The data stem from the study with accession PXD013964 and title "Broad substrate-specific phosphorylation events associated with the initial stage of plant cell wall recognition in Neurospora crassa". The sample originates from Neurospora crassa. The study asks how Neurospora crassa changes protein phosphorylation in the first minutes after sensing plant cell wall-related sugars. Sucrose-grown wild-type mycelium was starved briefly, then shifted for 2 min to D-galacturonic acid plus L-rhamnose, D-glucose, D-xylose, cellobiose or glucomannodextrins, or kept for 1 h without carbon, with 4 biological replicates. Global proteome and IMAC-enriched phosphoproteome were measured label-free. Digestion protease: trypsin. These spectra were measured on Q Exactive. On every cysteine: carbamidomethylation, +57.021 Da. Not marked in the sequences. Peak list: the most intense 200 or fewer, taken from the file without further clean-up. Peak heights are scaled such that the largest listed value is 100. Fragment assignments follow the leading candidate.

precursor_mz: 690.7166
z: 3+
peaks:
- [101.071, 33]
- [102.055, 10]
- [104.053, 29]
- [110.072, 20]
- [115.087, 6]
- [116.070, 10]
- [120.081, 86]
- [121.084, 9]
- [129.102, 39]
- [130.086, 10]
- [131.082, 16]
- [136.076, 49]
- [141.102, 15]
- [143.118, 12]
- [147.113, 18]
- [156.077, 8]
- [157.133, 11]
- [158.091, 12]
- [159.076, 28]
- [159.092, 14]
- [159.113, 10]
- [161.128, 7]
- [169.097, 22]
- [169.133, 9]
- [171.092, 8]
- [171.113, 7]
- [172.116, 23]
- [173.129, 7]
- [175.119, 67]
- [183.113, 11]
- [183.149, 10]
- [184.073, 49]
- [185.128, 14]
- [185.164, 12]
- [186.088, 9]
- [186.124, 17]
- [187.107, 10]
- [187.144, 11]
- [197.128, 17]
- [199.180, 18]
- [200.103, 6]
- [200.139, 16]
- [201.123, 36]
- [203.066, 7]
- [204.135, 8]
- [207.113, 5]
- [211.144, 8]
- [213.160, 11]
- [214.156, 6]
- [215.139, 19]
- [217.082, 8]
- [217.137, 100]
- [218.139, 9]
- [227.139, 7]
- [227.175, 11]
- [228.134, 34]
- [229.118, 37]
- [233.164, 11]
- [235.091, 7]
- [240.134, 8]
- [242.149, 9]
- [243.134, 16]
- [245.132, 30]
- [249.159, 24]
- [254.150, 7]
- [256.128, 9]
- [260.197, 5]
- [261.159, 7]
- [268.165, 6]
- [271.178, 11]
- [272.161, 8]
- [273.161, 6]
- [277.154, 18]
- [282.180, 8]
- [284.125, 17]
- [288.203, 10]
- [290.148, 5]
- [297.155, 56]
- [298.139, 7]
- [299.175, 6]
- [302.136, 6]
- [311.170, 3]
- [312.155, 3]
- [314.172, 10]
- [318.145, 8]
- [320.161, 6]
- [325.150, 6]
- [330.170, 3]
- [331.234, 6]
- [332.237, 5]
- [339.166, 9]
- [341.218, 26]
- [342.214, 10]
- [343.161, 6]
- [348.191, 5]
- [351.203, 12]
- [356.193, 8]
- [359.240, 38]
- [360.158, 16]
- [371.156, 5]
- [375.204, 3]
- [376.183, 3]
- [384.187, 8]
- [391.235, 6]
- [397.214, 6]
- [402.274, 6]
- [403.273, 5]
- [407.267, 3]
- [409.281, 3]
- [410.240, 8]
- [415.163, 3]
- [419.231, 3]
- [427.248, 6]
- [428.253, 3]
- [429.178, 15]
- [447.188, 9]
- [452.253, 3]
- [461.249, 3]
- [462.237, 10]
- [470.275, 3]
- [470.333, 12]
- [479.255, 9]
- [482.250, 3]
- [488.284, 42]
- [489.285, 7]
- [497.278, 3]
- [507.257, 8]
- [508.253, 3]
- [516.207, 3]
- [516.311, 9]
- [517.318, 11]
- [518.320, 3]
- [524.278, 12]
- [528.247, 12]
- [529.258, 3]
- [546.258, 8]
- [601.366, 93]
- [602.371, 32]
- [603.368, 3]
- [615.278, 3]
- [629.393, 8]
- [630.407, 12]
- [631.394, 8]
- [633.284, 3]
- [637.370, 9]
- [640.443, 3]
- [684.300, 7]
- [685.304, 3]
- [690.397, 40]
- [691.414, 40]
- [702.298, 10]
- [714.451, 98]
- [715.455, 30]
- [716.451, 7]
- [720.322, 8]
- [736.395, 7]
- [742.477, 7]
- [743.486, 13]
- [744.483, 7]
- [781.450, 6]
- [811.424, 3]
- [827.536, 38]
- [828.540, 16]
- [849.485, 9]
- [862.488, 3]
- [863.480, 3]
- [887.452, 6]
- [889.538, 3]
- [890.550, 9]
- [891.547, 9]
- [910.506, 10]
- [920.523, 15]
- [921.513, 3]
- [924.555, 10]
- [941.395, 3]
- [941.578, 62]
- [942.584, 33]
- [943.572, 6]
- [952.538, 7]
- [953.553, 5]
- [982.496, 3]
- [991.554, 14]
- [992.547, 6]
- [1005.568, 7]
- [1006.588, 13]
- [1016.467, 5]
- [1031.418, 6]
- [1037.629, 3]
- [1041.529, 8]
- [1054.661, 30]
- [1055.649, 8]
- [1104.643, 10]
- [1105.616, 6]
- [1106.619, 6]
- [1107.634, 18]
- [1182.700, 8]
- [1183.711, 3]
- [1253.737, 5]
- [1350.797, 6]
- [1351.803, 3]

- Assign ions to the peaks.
  101.07 (Q immonium), 102.06 (E immonium), 104.05 (M immonium), 158.09 (y1-NH3), 175.12 (y1), 217.14 (a2), 218.14 (a2 isotope), 245.13 (b2), 256.13 (internal-SPA), 271.18 (y2-NH3), 284.13 (internal-DSV-H2O), 288.20 (y2), 297.16 (internal-PAQ), 302.14 (internal-DSV), 314.17 (internal-IEA), 341.22 (internal-INL), 342.21 (y3-NH3), 343.16 (internal-SSPA), 356.19 (internal-QIN), 359.24 (y3), 360.16 (b3), 384.19 (internal-SPAQ), 410.24 (internal-PAQI), 429.18 (b4-H2O), 447.19 (b4), 470.28 (y4-H2O), 488.28 (y4), 489.29 (y4 isotope), 528.25 (b5-H2O), 546.26 (b5), 601.37 (y5), 602.37 (y5 isotope), 615.28 (b6-H2O), 637.37 (internal-PAQINL), 714.45 (y6), 715.46 (y6 isotope), 720.32 (b7), 827.54 (y7), 828.54 (y7 isotope), 924.56 (y8-NH3), 941.58 (y8), 942.58 (y8 isotope), 1016.47 (b10), 1037.63 (y9-NH3), 1054.66 (y9)

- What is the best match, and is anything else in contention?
  MIDSVSSPAQINLIIEALR
Certainty: 99%

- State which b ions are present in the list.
  b2, b3, b4, b5, b7 and b10.

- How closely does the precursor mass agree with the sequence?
  The error is +4.3 ppm relative to the theoretical m/z of 690.7136.

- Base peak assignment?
  Ion a2 is the peak at m/z 217.137: the first 2 residues (MI), charge 1+, minus CO.

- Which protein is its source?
  PUM-HD domain-containing protein (NCU16560, V5IR29), residues 674 to 692.